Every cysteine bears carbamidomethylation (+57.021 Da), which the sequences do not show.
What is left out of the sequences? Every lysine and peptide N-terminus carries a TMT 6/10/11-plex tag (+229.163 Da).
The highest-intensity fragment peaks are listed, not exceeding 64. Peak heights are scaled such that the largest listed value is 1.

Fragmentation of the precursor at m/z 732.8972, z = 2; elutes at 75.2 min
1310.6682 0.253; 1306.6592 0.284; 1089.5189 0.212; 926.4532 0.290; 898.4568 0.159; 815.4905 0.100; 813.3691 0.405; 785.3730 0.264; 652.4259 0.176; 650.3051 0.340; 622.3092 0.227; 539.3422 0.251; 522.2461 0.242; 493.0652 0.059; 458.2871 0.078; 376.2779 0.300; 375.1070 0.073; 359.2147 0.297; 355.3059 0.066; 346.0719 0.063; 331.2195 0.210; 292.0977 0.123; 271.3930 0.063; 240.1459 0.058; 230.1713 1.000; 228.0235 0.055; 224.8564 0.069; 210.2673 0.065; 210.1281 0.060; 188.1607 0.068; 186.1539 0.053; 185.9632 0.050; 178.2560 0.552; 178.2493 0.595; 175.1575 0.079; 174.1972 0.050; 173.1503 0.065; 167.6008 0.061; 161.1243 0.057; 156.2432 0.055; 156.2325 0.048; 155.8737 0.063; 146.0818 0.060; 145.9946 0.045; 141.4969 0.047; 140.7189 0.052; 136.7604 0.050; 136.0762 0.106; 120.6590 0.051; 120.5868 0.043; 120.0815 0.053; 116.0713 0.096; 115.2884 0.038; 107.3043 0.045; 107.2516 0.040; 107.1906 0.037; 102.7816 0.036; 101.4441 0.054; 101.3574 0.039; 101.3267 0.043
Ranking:
1. EM[Dioxidation]QYLYK, 90%
Elemental formula: C61[13C]8H107N11[15N]2O19S
Monoisotopic mass: 1463.7736 Da
Mass error: +4.3 ppm
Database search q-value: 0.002
Precursor neutral mass: 1463.780 Da
Residues whose order the peaks leave open: none
Fragment annotation:
| m/z | ion |
|---|---|
| 230.1713 | cleaved tag |
| 813.3691 | b4 |
| 650.3051 | b3 |
| 376.2779 | y1 |
| 359.2147 | b1 |
| 926.4532 | b5 |
| 785.3730 | a4 |
| 539.3422 | y2 |
| 522.2461 | b2 |
| 622.3092 | a3 |
| 1089.5189 | b6 |
| 331.2195 | a1 |
| 652.4259 | y3 |
| 898.4568 | a5 |
| 136.0762 | imm. Y |
| 815.4905 | y4 |

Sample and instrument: Species sampled: Desulfitobacterium hafniense DCB-2. Conditions of this sample: strain: DCB-2; material: cells; extract: OFF-Gel peptide fraction; fraction: 06. Proteolysis was carried out with trypsin. Fragmentation: HCD; instrument: Orbitrap Fusion Lumos.